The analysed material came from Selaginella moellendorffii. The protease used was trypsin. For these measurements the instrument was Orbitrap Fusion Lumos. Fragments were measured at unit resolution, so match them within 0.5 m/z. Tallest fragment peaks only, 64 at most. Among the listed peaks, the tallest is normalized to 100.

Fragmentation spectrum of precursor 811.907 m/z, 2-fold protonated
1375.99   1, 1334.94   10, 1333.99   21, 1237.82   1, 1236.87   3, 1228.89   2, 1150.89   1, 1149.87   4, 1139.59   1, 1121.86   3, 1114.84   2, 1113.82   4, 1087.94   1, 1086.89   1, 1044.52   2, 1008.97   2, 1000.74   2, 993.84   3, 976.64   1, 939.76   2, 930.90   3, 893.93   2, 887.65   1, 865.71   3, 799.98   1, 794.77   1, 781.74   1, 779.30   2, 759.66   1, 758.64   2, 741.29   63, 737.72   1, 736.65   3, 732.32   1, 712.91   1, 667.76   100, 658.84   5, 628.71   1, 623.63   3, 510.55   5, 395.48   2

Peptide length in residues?
14 amino acid residues.

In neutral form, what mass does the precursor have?
Evaluating 2 × (m/z − 1.00728) gives 1621.799 Da.

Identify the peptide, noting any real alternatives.
AAFPDQQELLDFTK
Estimated probability: 0.99
Lower-ranked matches: nothing close

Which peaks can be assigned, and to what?
ion	m/z
y3	395.48
y4	510.55
y5	623.63
y11++	667.76
y6	736.65
y6 M+1	737.72
y12++	741.29
b7	758.64
b7 M+1	759.66
y7	865.71
b8	887.65
y8	993.84
b9	1000.74
b10	1113.82
b10 M+1	1114.84
y9	1121.86
b11	1228.89
y10	1236.87
y10 M+1	1237.82
y11	1333.99
y11 M+1	1334.94

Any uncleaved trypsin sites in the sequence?
Missed cleavages: none.

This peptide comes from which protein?
glutathione transferase (SELMODRAFT_113279, D8SC66), residues 212 to 225.

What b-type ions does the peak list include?
b7, b8, b9, b10 and b11.